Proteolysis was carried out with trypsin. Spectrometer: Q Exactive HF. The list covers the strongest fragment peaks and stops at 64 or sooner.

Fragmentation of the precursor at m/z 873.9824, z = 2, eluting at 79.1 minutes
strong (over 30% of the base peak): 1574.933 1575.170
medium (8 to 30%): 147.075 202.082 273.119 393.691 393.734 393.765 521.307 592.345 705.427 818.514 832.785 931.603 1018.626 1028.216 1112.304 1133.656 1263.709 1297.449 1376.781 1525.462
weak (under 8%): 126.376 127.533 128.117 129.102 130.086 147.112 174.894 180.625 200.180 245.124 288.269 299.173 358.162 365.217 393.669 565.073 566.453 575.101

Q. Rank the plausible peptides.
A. VSGGALEDSLLIAGVAFK (near certain)

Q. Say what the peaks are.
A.
147.112: y1
365.217: y3
521.307: y5
592.345: y6
705.427: y7
818.514: y8
931.603: y9
1018.626: y10
1133.656: y11
129.102: y1-H2O
130.086: y1-NH3
202.082: int. SGG
273.119: int. SGGA
299.173: int. GGAL
358.162: int. LED

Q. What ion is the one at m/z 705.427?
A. At m/z 705.427: y7, corresponding to the last 7 residues (IAGVAFK), charge 1+.